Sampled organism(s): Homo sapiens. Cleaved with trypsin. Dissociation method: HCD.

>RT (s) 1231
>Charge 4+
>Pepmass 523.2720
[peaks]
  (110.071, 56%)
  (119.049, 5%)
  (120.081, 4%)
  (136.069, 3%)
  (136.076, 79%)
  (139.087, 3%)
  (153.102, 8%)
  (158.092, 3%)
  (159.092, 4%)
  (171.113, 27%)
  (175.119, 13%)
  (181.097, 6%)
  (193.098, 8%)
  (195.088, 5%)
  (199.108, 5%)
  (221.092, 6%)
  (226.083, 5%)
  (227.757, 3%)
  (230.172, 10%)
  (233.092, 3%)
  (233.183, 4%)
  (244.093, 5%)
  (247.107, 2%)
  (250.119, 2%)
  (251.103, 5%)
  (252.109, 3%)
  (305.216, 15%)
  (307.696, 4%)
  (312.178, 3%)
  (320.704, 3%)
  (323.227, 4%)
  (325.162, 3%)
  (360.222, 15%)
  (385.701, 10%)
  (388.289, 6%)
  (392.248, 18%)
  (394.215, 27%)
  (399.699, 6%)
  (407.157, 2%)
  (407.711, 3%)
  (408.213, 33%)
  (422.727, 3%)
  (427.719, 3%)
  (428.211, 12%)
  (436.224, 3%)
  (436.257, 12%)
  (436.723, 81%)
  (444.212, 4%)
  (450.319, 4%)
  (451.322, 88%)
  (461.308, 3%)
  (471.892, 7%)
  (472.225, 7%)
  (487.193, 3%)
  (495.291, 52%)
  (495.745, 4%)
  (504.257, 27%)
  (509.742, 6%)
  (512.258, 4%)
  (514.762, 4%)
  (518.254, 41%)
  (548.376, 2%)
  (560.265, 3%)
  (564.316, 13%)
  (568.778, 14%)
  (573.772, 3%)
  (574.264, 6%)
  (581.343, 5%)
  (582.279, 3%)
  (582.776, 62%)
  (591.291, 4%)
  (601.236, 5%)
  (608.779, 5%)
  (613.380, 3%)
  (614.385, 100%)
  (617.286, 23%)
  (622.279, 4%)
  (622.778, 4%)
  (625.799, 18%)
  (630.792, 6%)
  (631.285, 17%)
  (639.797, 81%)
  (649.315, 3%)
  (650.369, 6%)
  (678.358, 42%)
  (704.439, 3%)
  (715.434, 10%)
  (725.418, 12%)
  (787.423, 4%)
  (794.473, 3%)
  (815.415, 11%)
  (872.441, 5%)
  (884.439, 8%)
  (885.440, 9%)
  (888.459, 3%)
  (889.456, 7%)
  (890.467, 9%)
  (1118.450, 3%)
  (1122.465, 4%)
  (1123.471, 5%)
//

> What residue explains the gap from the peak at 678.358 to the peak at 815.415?
Observed 137.057, residue mass 137.059, matched to histidine (H).

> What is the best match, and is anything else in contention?
[+304.2071]-MQNHGYENPTYK[+304.2071]
Confidence: 0.99
Runners-up: none found

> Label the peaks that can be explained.
110.071: immonium H, 136.076: immonium Y, 171.113: internal PT-CO, 181.097: internal PT-H2O, 193.098: internal GY-CO, 195.088: internal HG, 199.108: internal PT, 221.092: internal GY, 226.083: internal EN-H2O, 244.093: internal EN, 252.109: internal NH, 305.216: intact tag, 307.696: y2^2+, 399.699: b4-NH3^2+, 407.157: internal YEN, 408.213: b4^2+, 427.719: b5-H2O^2+, 428.211: b5-NH3^2+, 436.257: b1, 436.723: b5^2+, 451.322: y1, 487.193: internal HGYE, 509.742: b6-NH3^2+, 518.254: b6^2+, 564.316: b2, 573.772: b7-H2O^2+, 574.264: b7-NH3^2+, 582.776: b7^2+, 614.385: y2, 630.792: b8-H2O^2+, 631.285: b8-NH3^2+, 639.797: b8^2+, 650.369: a3, 678.358: b3, 715.434: y3, 787.423: a4, 794.473: y4-H2O, 815.415: b4, 872.441: b5

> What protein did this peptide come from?
Amyloid beta precursor like protein 2 (APLP2, Q06481), residues 745 to 756.

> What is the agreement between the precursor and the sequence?
The calculated m/z equals 523.2710; accordingly, the error equals +2.0 ppm.

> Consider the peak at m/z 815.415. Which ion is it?
m/z 815.415 is due to b4, that is, the first 4 residues (MQNH), charge 1+.

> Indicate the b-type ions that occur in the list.
b1, b2, b3, b4, b5, b6, b7 and b8.